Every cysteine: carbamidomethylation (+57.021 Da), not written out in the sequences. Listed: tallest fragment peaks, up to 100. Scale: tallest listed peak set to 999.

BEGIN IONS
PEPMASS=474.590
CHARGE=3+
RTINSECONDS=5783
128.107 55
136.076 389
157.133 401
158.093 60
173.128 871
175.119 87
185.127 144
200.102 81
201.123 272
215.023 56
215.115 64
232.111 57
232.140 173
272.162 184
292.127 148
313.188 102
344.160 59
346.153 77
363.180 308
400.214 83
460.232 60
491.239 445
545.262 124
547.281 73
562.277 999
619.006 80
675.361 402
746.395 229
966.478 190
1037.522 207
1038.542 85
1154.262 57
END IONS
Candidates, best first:
#1 TVAIAGYALAQMGR, 99%
Backbone bonds with an ion: 11 of 13
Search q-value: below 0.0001
Neutral mass: 1420.748 Da
Assignments:
immonium Y: 136.076
internal AI-CO: 157.133
y1-NH3: 158.093
a2: 173.128
y1: 175.119
internal AI: 185.127
internal AQ: 200.102
b2: 201.123
y2-NH3: 215.115
y2: 232.140
b3: 272.162
internal AGY: 292.127
internal LAQ: 313.188
y3-NH3: 346.153
y3: 363.180
y4: 491.239
y5: 562.277
y6: 675.361
y7: 746.395
y9: 966.478
y10: 1037.522

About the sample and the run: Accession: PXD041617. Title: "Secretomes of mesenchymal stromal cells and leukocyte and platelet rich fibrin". Derived from Homo sapiens. Sample conditions: material: L-PRF conditioned medium; extract: conditioned medium, 3 kDa ultrafiltration. Digested with trypsin. MS2 spectra: HCD, acquired on LTQ Orbitrap Elite.